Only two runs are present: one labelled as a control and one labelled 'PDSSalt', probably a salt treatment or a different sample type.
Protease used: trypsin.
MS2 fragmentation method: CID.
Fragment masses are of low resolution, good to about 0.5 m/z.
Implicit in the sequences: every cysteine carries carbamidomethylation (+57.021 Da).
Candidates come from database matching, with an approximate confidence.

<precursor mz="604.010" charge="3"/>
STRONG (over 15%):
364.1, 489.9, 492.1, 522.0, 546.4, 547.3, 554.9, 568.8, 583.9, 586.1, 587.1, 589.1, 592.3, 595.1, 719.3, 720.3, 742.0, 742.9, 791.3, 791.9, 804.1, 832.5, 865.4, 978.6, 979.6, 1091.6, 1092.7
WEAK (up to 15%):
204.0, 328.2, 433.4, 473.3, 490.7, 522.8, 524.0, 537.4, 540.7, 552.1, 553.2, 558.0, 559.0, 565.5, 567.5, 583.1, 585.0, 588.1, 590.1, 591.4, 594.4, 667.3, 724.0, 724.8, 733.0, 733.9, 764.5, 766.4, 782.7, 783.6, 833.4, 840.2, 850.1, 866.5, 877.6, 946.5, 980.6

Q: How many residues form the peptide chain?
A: 16 residues.

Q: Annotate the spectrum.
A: y2 +GK at 204.0 | y3 +C at 364.1 | y4 +Q at 492.1 | y6 +LN at 719.3 | y8++ +LL at 473.3 | y13++ at 742.0 | y14++ +V at 791.3 | b3 +LDV at 328.2 | b7 at 766.4 | b8 +V at 865.4 | b8++ at 433.4 | b9 +L at 978.6 | b9++ at 489.9 | b10 +L at 1091.6 | b10++ at 546.4 | b13++ +LNQ at 724.0 | b14++ +C at 804.1 | y5-NH3 at 589.1 | b10-H2O++ at 537.4 | b15++ or y7 at 832.5 | y5-NH3 iso1 at 590.1 | y6 iso1 at 720.3 | b8 iso1 at 866.5 | b9 iso1 at 979.6 | b10 iso1 at 1092.7

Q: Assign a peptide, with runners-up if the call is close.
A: LDVPIDLVLLLNQCGK
Conf.: very strong, 99%

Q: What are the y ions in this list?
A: y2, y3, y4, y6, y8, y13 and y14.

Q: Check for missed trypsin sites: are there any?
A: Zero missed sites.

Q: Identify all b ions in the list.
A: b3, b7, b8, b9, b10, b13 and b14.

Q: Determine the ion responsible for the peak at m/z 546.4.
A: Identity of m/z 546.4: b10++ - the first 10 residues (LDVPIDLVLL), charge 2+.